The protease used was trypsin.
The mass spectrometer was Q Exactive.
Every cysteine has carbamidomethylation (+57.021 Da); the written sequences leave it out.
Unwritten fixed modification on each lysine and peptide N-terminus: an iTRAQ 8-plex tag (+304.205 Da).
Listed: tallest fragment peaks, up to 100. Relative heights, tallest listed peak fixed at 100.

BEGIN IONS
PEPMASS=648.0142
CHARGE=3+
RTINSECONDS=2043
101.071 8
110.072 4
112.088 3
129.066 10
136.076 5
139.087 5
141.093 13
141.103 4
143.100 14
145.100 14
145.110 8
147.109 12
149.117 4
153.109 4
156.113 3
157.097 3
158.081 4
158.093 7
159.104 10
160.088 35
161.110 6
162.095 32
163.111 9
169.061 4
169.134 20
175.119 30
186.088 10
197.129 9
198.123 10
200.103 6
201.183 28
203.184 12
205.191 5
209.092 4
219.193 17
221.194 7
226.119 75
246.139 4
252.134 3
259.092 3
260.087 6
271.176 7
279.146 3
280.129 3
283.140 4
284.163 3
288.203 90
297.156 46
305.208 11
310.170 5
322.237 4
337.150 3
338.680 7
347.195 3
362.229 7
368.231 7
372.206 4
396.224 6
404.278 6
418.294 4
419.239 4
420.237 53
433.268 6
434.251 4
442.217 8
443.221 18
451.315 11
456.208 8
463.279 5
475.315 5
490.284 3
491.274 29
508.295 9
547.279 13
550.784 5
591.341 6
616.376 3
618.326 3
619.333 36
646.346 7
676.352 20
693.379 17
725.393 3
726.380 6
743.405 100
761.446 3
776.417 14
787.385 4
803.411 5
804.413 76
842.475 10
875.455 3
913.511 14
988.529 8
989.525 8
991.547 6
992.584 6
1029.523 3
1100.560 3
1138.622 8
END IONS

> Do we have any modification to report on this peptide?
No, none.

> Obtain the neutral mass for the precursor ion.
(m/z − 1.00728) × 3 = 1941.021 Da.

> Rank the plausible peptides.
{"DAQGQPQAVPVSGDLR": 0.99}

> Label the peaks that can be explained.
y7 = 743.405, y2 = 288.203, b5 = 804.413, internal QP = 226.119, b1 = 420.237, internal PQA = 297.156, b3 = 619.333, y1 = 175.119, b2 = 491.274, internal VP-28 = 169.134, b4 = 676.352, y4-17 = 443.221, y9 = 913.511, a5 = 776.417, y5 = 547.279, internal QG = 186.088, y8 = 842.475, internal QP-28 = 198.123, internal VP = 197.129, immonium Q = 101.071, internal PVSGD = 456.208, y11 = 1138.622, y1-17 = 158.093, y2-17 = 271.176, y6 = 646.346, internal PQAV = 396.224, a3 = 591.341, y14^2+ = 726.380, internal AQ = 200.103, internal SGD = 260.087, a2 = 463.279, y7^2+ = 372.206, b5-17 = 787.385, internal GQP = 283.140, y7-18 = 725.393, immonium R-17 = 112.088, b8 = 1100.560, b7 = 1029.523

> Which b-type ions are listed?
b1, b2, b3, b4, b5, b7 and b8.

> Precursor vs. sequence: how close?
Calculation gives m/z 648.0147, hence an error of -0.8 ppm.

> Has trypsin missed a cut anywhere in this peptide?
Zero.